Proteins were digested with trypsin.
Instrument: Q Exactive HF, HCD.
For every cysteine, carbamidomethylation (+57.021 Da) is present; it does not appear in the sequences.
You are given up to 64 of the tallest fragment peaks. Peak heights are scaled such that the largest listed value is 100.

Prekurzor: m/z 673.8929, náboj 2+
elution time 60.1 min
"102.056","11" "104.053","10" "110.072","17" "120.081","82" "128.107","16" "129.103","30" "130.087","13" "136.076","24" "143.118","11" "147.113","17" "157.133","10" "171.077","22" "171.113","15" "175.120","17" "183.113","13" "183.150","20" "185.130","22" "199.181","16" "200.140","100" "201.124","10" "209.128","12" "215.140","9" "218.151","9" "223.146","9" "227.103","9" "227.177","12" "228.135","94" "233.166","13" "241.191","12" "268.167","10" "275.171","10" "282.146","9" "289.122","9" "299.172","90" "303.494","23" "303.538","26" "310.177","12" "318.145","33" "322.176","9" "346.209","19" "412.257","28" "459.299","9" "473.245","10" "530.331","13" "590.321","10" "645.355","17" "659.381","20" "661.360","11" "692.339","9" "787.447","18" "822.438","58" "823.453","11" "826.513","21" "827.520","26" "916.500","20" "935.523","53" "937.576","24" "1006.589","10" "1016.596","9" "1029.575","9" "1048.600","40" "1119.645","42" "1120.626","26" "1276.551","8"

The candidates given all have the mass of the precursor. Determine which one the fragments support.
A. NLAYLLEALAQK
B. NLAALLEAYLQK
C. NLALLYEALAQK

Result: C, NLALLYEALAQK. The counts of b and y ions that match are 10 for A, 6 for B and 13 for C.

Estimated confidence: secure, 99%
Annotation: 102.06 = immonium E | 129.10 = y1-H2O | 130.09 = y1-NH3 | 136.08 = immonium Y | 147.11 = y1 | 157.13 = int LA-CO | 185.13 = int LA | 199.18 = int LL-CO | 200.14 = a2 | 227.18 = int LL | 228.14 = b2 | 275.17 = y2 | 282.15 = b3-NH3 | 299.17 = b3 | 346.21 = y3 | 412.26 = b4 | 459.30 = y4 | 530.33 = y5 | 659.38 = y6 | 822.44 = y7 | 935.52 = y8 | 1048.60 = y9 | 1119.65 = y10